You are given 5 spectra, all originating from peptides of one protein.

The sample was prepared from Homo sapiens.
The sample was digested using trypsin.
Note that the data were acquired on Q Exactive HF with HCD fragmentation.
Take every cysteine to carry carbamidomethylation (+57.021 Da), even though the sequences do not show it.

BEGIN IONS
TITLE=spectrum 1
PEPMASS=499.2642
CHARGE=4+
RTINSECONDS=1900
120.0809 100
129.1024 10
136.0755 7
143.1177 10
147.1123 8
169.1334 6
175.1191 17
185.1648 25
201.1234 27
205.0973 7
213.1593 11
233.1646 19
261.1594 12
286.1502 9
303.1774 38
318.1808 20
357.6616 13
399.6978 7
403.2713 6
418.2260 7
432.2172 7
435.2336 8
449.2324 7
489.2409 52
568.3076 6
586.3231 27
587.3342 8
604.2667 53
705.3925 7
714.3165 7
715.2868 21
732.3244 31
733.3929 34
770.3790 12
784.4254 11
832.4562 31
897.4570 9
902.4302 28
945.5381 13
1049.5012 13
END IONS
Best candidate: KVEGTAFVIFGIQDGEQR, probability 99%
Ion assignments: 120.0809 [imm F]; 175.1191 [y_1+]; 185.1648 [internal VI-CO]; 205.0973 [internal FG]; 213.1593 [internal VI]; 233.1646 [internal IF-CO]; 261.1594 [internal IF]; 286.1502 [y_2-NH3+]; 303.1774 [y_2+]; 318.1808 [internal AFV]; 357.6616 [y_6-H2O++]; 432.2172 [y_3+]; 489.2409 [y_4+]; 568.3076 [b_6-H2O+]; 586.3231 [b_6+]; 604.2667 [y_5+]; 705.3925 [a_7+]; 714.3165 [y_6-H2O+]; 732.3244 [y_6+]; 733.3929 [b_7+]; 832.4562 [b_8+]; 902.4302 [y_8+]; 945.5381 [b_9+]; 1049.5012 [y_9+]

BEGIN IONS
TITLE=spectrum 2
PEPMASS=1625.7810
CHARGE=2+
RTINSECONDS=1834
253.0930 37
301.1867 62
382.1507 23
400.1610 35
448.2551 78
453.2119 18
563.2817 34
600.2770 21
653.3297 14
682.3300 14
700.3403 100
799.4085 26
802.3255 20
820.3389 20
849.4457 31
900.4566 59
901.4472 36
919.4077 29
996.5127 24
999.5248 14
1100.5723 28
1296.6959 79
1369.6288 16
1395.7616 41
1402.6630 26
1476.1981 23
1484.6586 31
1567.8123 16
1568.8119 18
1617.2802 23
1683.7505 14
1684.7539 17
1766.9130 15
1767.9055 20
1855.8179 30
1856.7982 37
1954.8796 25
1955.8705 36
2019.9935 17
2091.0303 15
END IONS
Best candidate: LESEETMVLEAHDAQGDVPVTVTVHDFPGK, probability 99%
Ion assignments: 253.0930 [internal HD]; 301.1867 [y_3+]; 400.1610 [internal HDF]; 448.2551 [y_4+]; 453.2119 [internal TVHD]; 563.2817 [y_5+]; 682.3300 [y_6-H2O+]; 700.3403 [y_6+]; 799.4085 [y_7+]; 802.3255 [b_7-H2O+]; 820.3389 [b_7+]; 900.4566 [y_8+]; 919.4077 [b_8+]; 999.5248 [y_9+]; 1100.5723 [y_10+]; 1296.6959 [y_12+]; 1369.6288 [b_12+]; 1395.7616 [y_13+]; 1484.6586 [b_13+]; 1567.8123 [y_15+]; 1568.8119 [y_15+ M+1]; 1617.2802 [precursor-NH3++]; 1683.7505 [b_15+]; 1684.7539 [b_15+ M+1]; 1766.9130 [y_17+]; 1767.9055 [y_17+ M+1]; 1954.8796 [b_18+]; 1955.8705 [b_18+ M+1]

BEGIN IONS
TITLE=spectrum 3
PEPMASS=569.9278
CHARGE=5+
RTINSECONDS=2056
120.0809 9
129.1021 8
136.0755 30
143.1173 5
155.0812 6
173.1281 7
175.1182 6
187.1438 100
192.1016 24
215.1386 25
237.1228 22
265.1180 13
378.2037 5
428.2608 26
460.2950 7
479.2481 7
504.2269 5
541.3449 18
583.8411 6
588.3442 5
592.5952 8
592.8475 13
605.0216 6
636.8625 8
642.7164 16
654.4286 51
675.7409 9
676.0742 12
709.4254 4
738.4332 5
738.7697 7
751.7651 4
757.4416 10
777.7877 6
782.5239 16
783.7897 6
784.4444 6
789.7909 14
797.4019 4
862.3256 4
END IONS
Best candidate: TIYTPGSTVLYRIFTVNHKLLPVGR, probability 99%
Ion assignments: 120.0809 [imm F]; 136.0755 [imm Y]; 155.0812 [internal PG]; 175.1182 [y_1+]; 187.1438 [a_2+]; 215.1386 [b_2+]; 237.1228 [internal YT-CO]; 265.1180 [internal YT]; 378.2037 [b_3+]; 428.2608 [y_4+]; 460.2950 [y_8++]; 479.2481 [b_4+]; 541.3449 [y_5+]; 605.0216 [y_15+++]; 642.7164 [y_16+++]; 654.4286 [y_6+]; 675.7409 [y_17+++]; 676.0742 [y_17+++ M+1]; 709.4254 [y_18+++]; 738.4332 [y_19+++]; 738.7697 [y_19+++ M+1]; 757.4416 [y_20+++]; 782.5239 [y_7+]; 789.7909 [y_21+++]

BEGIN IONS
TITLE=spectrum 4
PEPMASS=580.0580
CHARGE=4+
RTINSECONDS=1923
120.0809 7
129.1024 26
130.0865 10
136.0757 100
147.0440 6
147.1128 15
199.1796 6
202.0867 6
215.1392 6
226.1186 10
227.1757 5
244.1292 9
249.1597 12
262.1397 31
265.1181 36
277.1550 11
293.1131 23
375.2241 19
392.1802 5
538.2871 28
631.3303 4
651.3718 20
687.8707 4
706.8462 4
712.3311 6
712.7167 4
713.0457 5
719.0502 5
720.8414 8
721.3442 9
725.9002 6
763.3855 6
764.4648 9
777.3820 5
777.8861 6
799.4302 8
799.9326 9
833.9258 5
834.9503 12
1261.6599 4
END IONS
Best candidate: YELDKAFSDRNTLIIYLDK, probability 99%
Ion assignments: 120.0809 [imm F]; 129.1024 [y_1-H2O+]; 130.0865 [y_1-NH3+]; 136.0757 [imm Y]; 147.1128 [y_1+]; 199.1796 [internal LI-CO]; 215.1392 [internal TL]; 227.1757 [internal LI]; 244.1292 [y_2-H2O+]; 249.1597 [internal IY-CO]; 262.1397 [y_2+]; 265.1181 [a_2+]; 277.1550 [internal IY]; 293.1131 [b_2+]; 375.2241 [y_3+]; 392.1802 [internal YLD]; 538.2871 [y_4+]; 651.3718 [y_5+]; 712.3311 [b_12-NH3++]; 720.8414 [b_12++]; 721.3442 [b_12++ M+1]; 725.9002 [y_12++]; 777.3820 [b_13++]; 777.8861 [b_13++ M+1]; 799.4302 [y_13++]; 799.9326 [y_13++ M+1]; 833.9258 [b_14++]; 834.9503 [y_14++]

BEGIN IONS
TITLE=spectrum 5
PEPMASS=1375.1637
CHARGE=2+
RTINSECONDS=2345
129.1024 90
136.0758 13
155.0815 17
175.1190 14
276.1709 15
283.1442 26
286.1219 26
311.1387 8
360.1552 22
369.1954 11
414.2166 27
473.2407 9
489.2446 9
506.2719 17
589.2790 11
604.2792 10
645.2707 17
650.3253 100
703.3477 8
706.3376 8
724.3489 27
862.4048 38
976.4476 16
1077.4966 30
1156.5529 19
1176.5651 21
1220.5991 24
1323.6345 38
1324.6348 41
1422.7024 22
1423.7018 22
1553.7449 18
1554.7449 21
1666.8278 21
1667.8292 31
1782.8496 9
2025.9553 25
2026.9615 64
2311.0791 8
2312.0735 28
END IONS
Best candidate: YFKPGMPFDLMVFVTNPDGSPAYR, probability 99%
Ion assignments: 136.0758 [imm Y]; 155.0815 [internal PG]; 175.1190 [y_1+]; 276.1709 [internal FK]; 283.1442 [a_2+]; 286.1219 [internal PGM]; 311.1387 [b_2+]; 360.1552 [internal PFD]; 414.2166 [internal KPGM]; 473.2407 [internal PFDL]; 489.2446 [y_4-NH3+]; 506.2719 [y_4+]; 604.2792 [internal PFDLM]; 645.2707 [internal PGMPFD]; 650.3253 [y_6+]; 703.3477 [y_13-NH3++]; 706.3376 [b_6-H2O+]; 724.3489 [b_6+]; 862.4048 [y_8+]; 976.4476 [y_9+]; 1077.4966 [y_10+]; 1176.5651 [y_11+]; 1323.6345 [y_12+]; 1324.6348 [y_12+ M+1]; 1422.7024 [y_13+]; 1423.7018 [y_13+ M+1]; 1553.7449 [y_14+]; 1554.7449 [y_14+ M+1]; 1666.8278 [y_15+]; 1667.8292 [y_15+ M+1]; 2311.0791 [y_21+]

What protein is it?
Complement C3 (C3, P01024).